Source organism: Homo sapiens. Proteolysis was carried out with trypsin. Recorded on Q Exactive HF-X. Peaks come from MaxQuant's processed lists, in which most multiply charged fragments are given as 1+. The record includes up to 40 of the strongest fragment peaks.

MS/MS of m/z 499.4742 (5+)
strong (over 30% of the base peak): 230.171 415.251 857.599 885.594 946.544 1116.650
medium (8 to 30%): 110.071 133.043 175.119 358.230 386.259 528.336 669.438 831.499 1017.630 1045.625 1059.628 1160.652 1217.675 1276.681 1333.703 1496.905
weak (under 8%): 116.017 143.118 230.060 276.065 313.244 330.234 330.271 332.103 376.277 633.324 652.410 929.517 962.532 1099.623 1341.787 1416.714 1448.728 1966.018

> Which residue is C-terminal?
R, that is, arginine.

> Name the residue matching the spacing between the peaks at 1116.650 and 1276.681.
Gap of 160.031 observed, consistent with residue mass 160.031 for cysteine (C) with carbamidomethylation.

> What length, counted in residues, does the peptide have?
The peptide is 15 residues long.

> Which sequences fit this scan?
[TMT6plex]-QGLK[TMT6plex]C[Carbamidomethyl]DGC[Carbamidomethyl]GLNYHK[TMT6plex]R
Assignment confidence: firm
Not ruled out: none close

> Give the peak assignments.
imm. H (110.071), imm. C(cam) (133.043), y1 (175.119), cleaved tag (230.171), internal C[Carbamidomethyl]D (276.065), a1 (330.234), b1 (358.230), b2 (415.251), b3 (528.336), internal K[TMT6plex]C[Carbamidomethyl]D (633.324), y3-NH3 (652.410), y3 (669.438), a4 (857.599), b4 (885.594), y5-NH3 (929.517), y5 (946.544), a5 (1017.630), b5 (1045.625), y6 (1059.628), y7-NH3 (1099.623), y7 (1116.650), b6 (1160.652), b7 (1217.675), y8 (1276.681), y9 (1333.703), b9-H2O (1416.714), y10 (1448.728), y12 (1966.018)

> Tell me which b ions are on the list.
b1, b2, b3, b4, b5, b6 and b7.

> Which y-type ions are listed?
y1, y3, y5, y6, y7, y8, y9, y10 and y12.